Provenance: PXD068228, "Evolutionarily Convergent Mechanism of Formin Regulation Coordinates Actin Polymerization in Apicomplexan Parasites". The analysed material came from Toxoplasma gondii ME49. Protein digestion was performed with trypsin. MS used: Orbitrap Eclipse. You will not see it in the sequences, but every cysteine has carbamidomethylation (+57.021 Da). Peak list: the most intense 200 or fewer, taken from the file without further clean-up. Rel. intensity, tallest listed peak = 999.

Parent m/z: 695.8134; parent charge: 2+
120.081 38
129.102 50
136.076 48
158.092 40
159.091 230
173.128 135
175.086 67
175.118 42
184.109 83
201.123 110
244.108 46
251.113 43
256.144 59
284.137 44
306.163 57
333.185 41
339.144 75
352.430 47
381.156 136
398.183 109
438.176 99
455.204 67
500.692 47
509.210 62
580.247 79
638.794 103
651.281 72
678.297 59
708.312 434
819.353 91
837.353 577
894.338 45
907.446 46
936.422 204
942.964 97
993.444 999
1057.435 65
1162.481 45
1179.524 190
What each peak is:
y1 175.118
y4 509.210
y5 580.247
y6 651.281
y7 708.312
y8 837.353
y9 936.422
y10 993.444
y11 1179.524
y12 2+ 638.794
b3 398.183
b4 455.204
y1-NH3 158.092
y8-H2O 819.353
b3-NH3 381.156
b4-NH3 438.176
a2 184.109
int. WG 244.108
Imm-W 159.091
Top candidate: NPWGVEGAASCSR (0.99)
Modified residues: only the fixed ones; Molecular formula: C57H87N19O20S; Calculated monoisotopic mass: 1389.6095 Da; Explained intensity: 75%; Source protein: Uncharacterized protein (TGME49_232800, S8EZP4)